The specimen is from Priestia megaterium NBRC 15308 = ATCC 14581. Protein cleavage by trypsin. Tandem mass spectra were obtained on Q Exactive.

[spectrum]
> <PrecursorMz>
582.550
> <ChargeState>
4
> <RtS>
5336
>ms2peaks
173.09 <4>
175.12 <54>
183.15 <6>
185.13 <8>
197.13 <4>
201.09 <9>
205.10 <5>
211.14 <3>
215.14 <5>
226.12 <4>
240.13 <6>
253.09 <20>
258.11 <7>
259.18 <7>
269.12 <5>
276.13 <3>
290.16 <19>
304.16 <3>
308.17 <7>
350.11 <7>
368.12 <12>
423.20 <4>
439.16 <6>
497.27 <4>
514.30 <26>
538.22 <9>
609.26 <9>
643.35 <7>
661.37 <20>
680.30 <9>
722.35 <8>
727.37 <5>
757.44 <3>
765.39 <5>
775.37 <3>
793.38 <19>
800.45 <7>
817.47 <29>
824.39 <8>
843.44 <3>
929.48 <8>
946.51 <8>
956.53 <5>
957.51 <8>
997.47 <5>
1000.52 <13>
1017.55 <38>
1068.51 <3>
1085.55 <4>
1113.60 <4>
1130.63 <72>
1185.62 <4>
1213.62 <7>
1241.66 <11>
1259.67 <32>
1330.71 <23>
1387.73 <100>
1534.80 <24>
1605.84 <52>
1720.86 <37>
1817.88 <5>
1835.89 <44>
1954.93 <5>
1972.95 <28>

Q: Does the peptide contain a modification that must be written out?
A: No.

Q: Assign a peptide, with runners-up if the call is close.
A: ALGIHDDAFGAELAERFPLER, probability 99%

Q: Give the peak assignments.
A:
173.09	int(AE-CO)
175.12	y1+
183.15	int(PL-CO)
185.13	b2+
201.09	int(AE)
205.10	int(FG)
211.14	int(PL)
253.09	int(HD)
258.11	int(GAE)
276.13	int(AFG)
304.16	y2+
308.17	int(GIH)
368.12	int(HDD)
423.20	int(GIHD)
439.16	int(HDDA)
497.27	y4-NH3+
514.30	y4+
643.35	y5-H2O+
661.37	y5+
722.35	b7+
765.39	a8+
775.37	b8-H2O+
793.38	b8+
800.45	y6-NH3+
817.47	y6+
929.48	y7-NH3+
946.51	y7+
997.47	b10+
1000.52	y8-NH3+
1017.55	y8+
1068.51	b11+
1113.60	y9-NH3+
1130.63	y9+
1241.66	y10-H2O+
1259.67	y10+
1330.71	y11+
1387.73	y12+
1534.80	y13+
1605.84	y14+
1720.86	y15+
1817.88	y16-H2O+
1835.89	y16+
1954.93	y17-H2O+
1972.95	y17+

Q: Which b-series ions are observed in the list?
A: b2, b7, b8, b10 and b11.